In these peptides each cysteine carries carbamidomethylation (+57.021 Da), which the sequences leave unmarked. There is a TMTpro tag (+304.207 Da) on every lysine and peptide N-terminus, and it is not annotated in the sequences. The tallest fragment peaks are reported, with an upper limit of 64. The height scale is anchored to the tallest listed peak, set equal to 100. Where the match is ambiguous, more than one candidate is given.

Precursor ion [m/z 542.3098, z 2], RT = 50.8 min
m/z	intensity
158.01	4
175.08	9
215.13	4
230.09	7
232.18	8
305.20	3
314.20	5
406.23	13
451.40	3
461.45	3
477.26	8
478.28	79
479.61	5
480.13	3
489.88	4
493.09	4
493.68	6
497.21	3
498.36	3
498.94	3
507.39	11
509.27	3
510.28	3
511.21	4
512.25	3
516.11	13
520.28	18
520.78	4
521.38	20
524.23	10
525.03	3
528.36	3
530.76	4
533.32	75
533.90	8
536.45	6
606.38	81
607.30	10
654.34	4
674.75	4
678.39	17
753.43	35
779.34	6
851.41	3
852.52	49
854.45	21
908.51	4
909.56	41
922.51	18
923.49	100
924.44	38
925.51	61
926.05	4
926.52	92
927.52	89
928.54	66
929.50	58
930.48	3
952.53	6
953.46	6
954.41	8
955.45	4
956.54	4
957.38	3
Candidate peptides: {"TAEFVGR": "99%"}
PTMs: only the fixed ones; Theoretical neutral mass: 1082.6045 Da; Precursor error: +0.5 ppm; Intensity explained: 36%; Cleavages seen: 6 of 6; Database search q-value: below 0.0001; From protein: Sarcosine oxidase alpha subunit (KY5_7305, A0A291QLI4); Location: 351-357; Organism: Streptomyces formicae; Residues whose order the peaks leave open: none
Marked peaks:
175.08: y1
232.18: y2
478.28: y4
607.30: y5
678.39: y6
406.23: b1
477.26: b2
606.38: b3
753.43: b4
852.52: b5
909.56: b6
158.01: y1-NH3
215.13: y2-NH3
314.20: y3-NH3
533.32: prec-H2O^2+

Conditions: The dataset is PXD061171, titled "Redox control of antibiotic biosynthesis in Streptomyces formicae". Taxonomy: Streptomyces formicae. The sample: material: whole-cell biomass; medium: SFM agar; time: 5 days growth. enzyme=trypsin. Spectra were recorded on Orbitrap Eclipse using CID fragmentation. MS2 resolution: low (0.5 m/z tolerance).